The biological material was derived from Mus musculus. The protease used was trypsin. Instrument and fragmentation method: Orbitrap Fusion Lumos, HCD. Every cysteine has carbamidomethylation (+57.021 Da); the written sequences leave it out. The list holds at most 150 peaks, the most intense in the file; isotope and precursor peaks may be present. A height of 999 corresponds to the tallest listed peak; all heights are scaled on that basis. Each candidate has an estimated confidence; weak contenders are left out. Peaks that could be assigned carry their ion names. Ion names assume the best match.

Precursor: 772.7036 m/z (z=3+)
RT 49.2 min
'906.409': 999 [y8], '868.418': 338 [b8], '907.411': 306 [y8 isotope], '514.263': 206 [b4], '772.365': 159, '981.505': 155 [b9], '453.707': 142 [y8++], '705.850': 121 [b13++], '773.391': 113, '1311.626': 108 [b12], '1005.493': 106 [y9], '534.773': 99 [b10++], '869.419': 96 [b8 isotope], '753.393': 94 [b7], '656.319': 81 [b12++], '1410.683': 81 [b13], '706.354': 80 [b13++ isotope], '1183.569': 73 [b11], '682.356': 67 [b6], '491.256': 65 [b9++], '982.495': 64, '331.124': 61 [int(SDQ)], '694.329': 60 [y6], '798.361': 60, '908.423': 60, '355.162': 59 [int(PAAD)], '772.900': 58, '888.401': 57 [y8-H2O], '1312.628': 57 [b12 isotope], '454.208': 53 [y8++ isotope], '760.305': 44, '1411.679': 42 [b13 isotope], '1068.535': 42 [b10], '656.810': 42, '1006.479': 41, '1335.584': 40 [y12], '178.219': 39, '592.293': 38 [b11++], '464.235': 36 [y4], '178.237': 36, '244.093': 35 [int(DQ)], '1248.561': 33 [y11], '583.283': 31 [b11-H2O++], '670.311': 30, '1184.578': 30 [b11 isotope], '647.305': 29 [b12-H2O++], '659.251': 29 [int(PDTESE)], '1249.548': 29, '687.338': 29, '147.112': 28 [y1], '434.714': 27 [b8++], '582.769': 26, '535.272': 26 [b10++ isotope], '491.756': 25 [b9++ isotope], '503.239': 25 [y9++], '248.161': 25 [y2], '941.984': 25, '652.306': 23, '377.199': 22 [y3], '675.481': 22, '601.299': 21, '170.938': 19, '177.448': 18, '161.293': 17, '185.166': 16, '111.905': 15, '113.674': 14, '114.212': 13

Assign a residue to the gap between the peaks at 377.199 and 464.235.
A gap of 87.036 fits serine (S), residue mass 87.032.

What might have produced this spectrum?
REEVPAADLSDQVPDTESETK [99%]

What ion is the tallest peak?
m/z 906.409: y8, the last 8 residues (PDTESETK), charge 1+.

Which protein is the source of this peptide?
Complement C3 (C3, Q2UVX4, Bos taurus), residues 958 to 978.